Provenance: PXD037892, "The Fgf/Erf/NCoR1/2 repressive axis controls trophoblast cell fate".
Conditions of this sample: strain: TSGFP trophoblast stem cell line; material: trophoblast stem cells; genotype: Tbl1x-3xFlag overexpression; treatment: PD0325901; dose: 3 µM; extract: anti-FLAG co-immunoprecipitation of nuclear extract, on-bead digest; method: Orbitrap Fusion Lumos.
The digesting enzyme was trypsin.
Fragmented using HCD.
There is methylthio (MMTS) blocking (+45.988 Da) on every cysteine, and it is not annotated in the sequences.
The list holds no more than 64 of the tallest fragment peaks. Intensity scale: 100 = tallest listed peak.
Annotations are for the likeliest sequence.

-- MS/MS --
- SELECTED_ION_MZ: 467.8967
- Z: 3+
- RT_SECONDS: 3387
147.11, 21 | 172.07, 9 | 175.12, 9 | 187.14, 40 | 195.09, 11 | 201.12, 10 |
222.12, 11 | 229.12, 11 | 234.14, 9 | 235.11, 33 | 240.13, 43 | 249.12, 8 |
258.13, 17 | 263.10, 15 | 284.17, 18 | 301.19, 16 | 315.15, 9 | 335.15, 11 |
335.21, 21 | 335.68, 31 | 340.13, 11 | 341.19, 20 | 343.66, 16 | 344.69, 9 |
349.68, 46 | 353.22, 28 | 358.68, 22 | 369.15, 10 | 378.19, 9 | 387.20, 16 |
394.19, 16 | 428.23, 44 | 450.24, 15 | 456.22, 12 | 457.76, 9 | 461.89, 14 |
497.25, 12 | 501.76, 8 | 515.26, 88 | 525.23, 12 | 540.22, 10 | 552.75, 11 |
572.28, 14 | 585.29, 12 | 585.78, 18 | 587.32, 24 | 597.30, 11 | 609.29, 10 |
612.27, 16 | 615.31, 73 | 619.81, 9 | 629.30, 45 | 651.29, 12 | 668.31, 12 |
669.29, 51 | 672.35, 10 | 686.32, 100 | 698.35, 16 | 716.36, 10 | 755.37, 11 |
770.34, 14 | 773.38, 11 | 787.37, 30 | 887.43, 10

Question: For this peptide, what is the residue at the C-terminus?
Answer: Residue: lysine (K).

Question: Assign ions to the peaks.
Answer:
mz,ion
147.11,y1+ +K
284.17,y2+ +H
341.19,y3+ +G
428.23,y4+ +S
515.26,y5+ +S
258.13,y5++
629.30,y6+ +N
315.15,y6++
686.32,y7+ +G
343.66,y7++
787.37,y8+ +T
394.19,y8++
525.23,y10++ +DF
240.13,b2+ +[-17.0265]-QK
353.22,b3+ +L
615.31,b5+ +DF
716.36,b6+ +T
358.68,b6++
773.38,b7+ +G
887.43,b8+ +N
497.25,y5-H2O+
249.12,y5-H2O++
612.27,y6-NH3+
668.31,y7-H2O+
669.29,y7-NH3+
335.15,y7-NH3++
770.34,y8-NH3+
222.12,b2-H2O+
335.21,b3-H2O+
450.24,b4-H2O+
597.30,b5-H2O+
698.35,b6-H2O+
349.68,b6-H2O++
755.37,b7-H2O+
378.19,b7-H2O++
587.32,a5+
461.89,p-H2O+++
172.07,int GN
195.09,int GH
201.12,int LD-CO
229.12,int LD
235.11,int DF-CO
263.10,int DF
369.15,int SSGH

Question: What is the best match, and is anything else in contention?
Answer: [-17.0265]-QKLDFTGNSSGHK, firm, 99%

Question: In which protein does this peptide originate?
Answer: Proliferation marker protein Ki-67 (Mki67, E9PVX6), residues 2008 to 2020.

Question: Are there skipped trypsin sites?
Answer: Cleavage did not occur after K2; the total is 1.

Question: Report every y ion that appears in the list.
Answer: y1, y2, y3, y4, y5, y6, y7, y8 and y10.

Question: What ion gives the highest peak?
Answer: For m/z 686.32, the assignment is y7+: the last 7 residues (GNSSGHK), charge 1+.